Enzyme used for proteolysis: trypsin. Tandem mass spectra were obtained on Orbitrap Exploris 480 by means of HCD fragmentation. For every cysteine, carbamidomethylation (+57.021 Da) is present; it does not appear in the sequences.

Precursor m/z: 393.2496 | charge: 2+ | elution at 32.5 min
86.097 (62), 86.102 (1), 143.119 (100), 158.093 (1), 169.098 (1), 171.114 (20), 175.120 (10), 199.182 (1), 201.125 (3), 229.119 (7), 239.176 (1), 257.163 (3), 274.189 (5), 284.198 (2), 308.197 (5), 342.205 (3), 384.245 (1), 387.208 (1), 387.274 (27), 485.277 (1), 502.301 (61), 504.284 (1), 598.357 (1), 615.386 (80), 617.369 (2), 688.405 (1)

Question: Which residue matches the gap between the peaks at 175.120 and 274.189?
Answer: The separation is 99.069, consistent with valine (V) at residue mass 99.068.

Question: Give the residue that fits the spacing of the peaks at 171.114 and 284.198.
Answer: They sit 113.084 apart, and that matches leucine or isoleucine (L/I) (residue mass 113.084).

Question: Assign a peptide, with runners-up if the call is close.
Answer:
* GIIDLVR, good

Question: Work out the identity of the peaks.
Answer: imm(L/I) (86.10); a2 (143.12); y1-17 (158.09); b2 (171.11); y1 (175.12); internal-ID-28 (201.13); internal-ID (229.12); y2-17 (257.16); y2 (274.19); b3 (284.20); y5^2+ (308.20); internal-IID (342.21); precursor-18^2+ (384.25); y3 (387.27); y4-17 (485.28); y4 (502.30); y5-17 (598.36); y5 (615.39)

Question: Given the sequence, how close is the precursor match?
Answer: Calculation gives m/z 393.2476, hence an error of +5.0 ppm.